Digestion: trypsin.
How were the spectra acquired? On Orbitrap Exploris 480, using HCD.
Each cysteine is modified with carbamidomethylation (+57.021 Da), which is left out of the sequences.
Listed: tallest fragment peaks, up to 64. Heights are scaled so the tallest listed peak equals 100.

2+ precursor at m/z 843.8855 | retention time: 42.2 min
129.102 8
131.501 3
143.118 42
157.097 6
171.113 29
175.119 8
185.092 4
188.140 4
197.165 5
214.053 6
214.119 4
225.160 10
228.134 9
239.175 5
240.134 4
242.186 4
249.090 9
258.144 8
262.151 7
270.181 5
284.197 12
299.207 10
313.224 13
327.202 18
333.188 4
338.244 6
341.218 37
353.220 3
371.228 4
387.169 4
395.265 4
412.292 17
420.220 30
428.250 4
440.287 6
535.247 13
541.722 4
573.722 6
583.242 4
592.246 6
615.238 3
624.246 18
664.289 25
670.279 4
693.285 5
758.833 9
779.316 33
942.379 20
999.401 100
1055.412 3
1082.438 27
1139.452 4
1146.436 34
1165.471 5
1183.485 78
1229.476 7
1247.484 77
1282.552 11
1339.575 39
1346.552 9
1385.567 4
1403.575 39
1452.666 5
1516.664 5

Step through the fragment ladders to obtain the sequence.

Neutral precursor mass: 1685.756 Da, from m/z 843.8855 at charge 2+.

y ions read from the C-terminal end; the starting point is water plus a proton (19.018):
y1 175.119: +156.101 = R
y2 262.151: +87.032 = S
y3 333.188: +71.037 = A
y4 420.220: +87.032 = S
y5 535.247: +115.027 = D
y6 664.289: +129.042 = E
y7 779.316: +115.027 = D
y8 942.379: +163.063 = Y
y9 999.401: +57.022 = G
y10 1146.436: +147.035 = M(+15.99)
y11 1247.484: +101.048 = T
y12 1346.552: +99.068 = V
y13 1403.575: +57.023 = G
y14 1516.664: +113.089 = L/I
The last y ion falls 170.10 short of MH+, which corresponds to tentatively A + V, or G + L/I, order unknown

The b series goes from the N-terminus, and its starting value is a proton (1.007):
b2 171.113: +170.106 = tentatively A + V, or G + L/I, order unknown
b3 284.197: +113.084 = L/I
b4 341.218: +57.021 = G
b5 440.287: +99.069 = V

So far the sequence reads [170.106]LGVTM(+15.99)GYDEDSASR, with masses in place of the unread parts. L stands for leucine or isoleucine, which have the same mass.

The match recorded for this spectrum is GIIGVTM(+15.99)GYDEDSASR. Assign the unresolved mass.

GI accounts for the 170.106 gap (calc. 170.106).
Whole peptide: calculated 1685.757 Da, measured 1685.756.

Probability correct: 99%
Fragment annotation: 129.102 [internal-GV-CO] | 143.118 [a2] | 157.097 [internal-GV] | 171.113 [b2] | 175.119 [y1] | 240.134 [internal-GVT-H2O] | 249.090 [internal-TM(+15.99)] | 258.144 [internal-GVT] | 262.151 [y2] | 270.181 [internal-IGV] | 284.197 [b3] | 313.224 [a4] | 333.188 [y3] | 341.218 [b4] | 371.228 [internal-IGVT] | 412.292 [a5] | 420.220 [y4] | 440.287 [b5] | 535.247 [y5] | 541.722 [y10-CH4SO^2] | 573.722 [y10^2] | 592.246 [y11-CH4SO^2] | 615.238 [y11-H2O^2] | 624.246 [y11^2] | 664.289 [y6] | 693.285 [y13-H2O^2] | 758.833 [y14^2] | 779.316 [y7] | 942.379 [y8] | 999.401 [y9] | 1082.438 [y10-CH4SO] | 1146.436 [y10] | 1183.485 [y11-CH4SO] | 1229.476 [y11-H2O] | 1247.484 [y11] | 1282.552 [y12-CH4SO] | 1339.575 [y13-CH4SO] | 1346.552 [y12] | 1385.567 [y13-H2O] | 1403.575 [y13] | 1452.666 [y14-CH4SO] | 1516.664 [y14]